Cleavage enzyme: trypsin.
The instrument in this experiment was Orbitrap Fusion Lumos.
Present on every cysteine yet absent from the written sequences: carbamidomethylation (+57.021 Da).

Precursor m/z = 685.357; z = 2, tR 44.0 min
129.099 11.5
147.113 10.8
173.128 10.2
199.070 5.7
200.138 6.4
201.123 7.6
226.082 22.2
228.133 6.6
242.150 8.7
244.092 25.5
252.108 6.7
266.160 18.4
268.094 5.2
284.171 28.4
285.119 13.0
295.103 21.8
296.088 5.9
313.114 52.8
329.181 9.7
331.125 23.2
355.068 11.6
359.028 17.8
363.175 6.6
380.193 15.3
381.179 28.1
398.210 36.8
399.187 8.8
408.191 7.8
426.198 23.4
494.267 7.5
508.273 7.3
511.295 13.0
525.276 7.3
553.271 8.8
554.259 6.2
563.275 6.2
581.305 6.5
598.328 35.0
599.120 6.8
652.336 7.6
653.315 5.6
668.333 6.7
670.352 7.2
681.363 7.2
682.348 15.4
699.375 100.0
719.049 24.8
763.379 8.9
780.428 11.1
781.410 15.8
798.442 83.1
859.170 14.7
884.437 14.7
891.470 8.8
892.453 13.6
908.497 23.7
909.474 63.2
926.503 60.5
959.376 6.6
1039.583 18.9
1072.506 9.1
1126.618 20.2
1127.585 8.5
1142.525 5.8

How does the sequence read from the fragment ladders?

Precursor neutral mass is 1368.699 Da (m/z 685.357, charge state 2+).

y series (read from the C-terminus; start 19.018, water plus a proton):
y1 147.113: +128.095 = K
y2 284.171: +137.058 = H
y3 398.210: +114.039 = N
y4 511.295: +113.085 = L/I
y5 598.328: +87.033 = S
y6 699.375: +101.047 = T
y7 798.442: +99.067 = V
y8 926.503: +128.061 = Q
y9 1039.583: +113.080 = L/I
y10 1126.618: +87.035 = S
Difference between MH+ and the last y ion: 243.09 = a gap that could be D + Q, or E + N, or G + W

b fragments, read from the N-terminus, starting with one proton (1.007):
b2 244.092: +243.085 = a gap that could be D + Q, or E + N, or G + W
b3 331.125: +87.033 = S

Combined: (243.085 Da)SLQVTSLNHK. These steps give only the mass of each gap. Leu and Ile weigh the same, so both are written L.

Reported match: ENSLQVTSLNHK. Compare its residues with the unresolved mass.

- EN: calculated 243.086, observed 243.085
Its calculated mass is 1368.700 Da, and the precursor gives 1368.699.

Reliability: secure, 99%
Interpreted peaks: 147.113 y1, 173.128 int. SL-CO, 200.138 int. QV-CO, 201.123 int. SL, 226.082 b2-H2O, 228.133 int. QV, 242.150 int. LQ, 244.092 b2, 252.108 int. NH, 266.160 y2-H2O, 284.171 y2, 313.114 b3-H2O, 329.181 int. SLQ, 331.125 b3, 398.210 y3, 426.198 b4-H2O, 494.267 y4-NH3, 511.295 y4, 554.259 b5-H2O, 581.305 y5-NH3, 598.328 y5, 653.315 b6-H2O, 681.363 y6-H2O, 682.348 y6-NH3, 699.375 y6, 780.428 y7-H2O, 781.410 y7-NH3, 798.442 y7, 908.497 y8-H2O, 909.474 y8-NH3, 926.503 y8, 1039.583 y9, 1126.618 y10